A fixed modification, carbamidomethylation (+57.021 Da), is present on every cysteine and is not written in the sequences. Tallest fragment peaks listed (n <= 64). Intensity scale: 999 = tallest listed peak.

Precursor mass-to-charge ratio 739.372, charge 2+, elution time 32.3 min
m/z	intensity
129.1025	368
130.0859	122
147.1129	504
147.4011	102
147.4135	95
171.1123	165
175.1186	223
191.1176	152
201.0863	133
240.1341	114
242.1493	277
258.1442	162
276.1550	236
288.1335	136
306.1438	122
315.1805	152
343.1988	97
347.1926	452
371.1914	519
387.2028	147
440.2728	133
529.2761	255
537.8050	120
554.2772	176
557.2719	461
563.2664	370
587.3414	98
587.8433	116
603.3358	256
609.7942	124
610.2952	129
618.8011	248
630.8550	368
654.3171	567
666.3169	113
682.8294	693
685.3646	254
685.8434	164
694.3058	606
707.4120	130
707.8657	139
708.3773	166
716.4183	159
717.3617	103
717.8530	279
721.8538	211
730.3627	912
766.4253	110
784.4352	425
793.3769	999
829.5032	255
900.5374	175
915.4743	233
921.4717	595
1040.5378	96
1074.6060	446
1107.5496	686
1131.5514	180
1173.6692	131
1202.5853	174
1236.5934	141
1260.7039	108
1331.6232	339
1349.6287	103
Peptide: LGAEWKVMSEAEK
Confidence: near certain
Mods: none
Formula: C65H104N16O21S
Share of listed intensity explained: 71%
Cleavages seen: 11 of 12
Neutral mass: 1476.729 Da
Annotated peaks:
147.1129 → y1
276.1550 → y2
347.1926 → y3
563.2664 → y5
694.3058 → y6
793.3769 → y7
921.4717 → y8
1107.5496 → y9
554.2772 → y9^2
1236.5934 → y10
618.8011 → y10^2
654.3171 → y11^2
682.8294 → y12^2
171.1123 → b2
242.1493 → b3
371.1914 → b4
557.2719 → b5
685.3646 → b6
784.4352 → b7
915.4743 → b8
1131.5514 → b10
1202.5853 → b11
1331.6232 → b12
666.3169 → b12^2
129.1025 → y1-H2O
130.0859 → y1-NH3
258.1442 → y2-H2O
609.7942 → y10-H2O^2
766.4253 → b7-H2O
343.1988 → a4
529.2761 → a5
730.3627 → precursor-H2O^2
201.0863 → internal-AE
315.1805 → internal-WK
610.2952 → y10-H2O^2 13C

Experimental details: The sample: run type: standard. Fragmentation = HCD. Sample: chemically synthesised peptides.